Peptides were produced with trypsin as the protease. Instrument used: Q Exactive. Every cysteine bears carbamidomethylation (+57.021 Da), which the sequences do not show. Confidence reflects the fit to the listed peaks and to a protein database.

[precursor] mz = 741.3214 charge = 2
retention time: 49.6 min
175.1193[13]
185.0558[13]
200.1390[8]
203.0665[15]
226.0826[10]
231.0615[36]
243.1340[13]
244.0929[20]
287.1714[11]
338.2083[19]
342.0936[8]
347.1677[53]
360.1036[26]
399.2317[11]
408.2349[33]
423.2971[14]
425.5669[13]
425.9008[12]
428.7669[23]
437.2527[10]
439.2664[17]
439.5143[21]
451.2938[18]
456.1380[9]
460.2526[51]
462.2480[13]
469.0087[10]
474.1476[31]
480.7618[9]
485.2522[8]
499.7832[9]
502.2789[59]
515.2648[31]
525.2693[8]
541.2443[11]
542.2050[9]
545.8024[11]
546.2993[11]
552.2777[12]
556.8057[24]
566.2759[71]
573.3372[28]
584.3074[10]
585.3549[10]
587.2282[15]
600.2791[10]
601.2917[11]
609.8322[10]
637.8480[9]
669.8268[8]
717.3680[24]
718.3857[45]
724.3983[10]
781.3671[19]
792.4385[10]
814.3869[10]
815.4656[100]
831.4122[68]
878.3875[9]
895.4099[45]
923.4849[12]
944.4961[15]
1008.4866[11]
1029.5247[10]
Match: DDENINSQPFM[Oxidation]R
Match probability: 0.99
Next best: none close
Mods: oxidation on M11
Elemental formula: C60H92N18O24S
Calculated mass: 1480.6253 Da
Explained intensity: 36%
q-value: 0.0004
Order not fixed by the main ion series: S7-Q8, P9-M11
Fragment annotation: {"175.1193": "y1", "566.2759": "y4", "781.3671": "y6", "895.4099": "y7", "1008.4866": "y8", "231.0615": "b2", "360.1036": "b3", "474.1476": "b4", "587.2282": "b5", "502.2789": "y4-CH4SO", "717.3680": "y6-CH4SO", "831.4122": "y7-CH4SO", "878.3875": "y7-NH3", "944.4961": "y8-CH4SO", "342.0936": "b3-H2O", "456.1380": "b4-H2O", "203.0665": "a2"}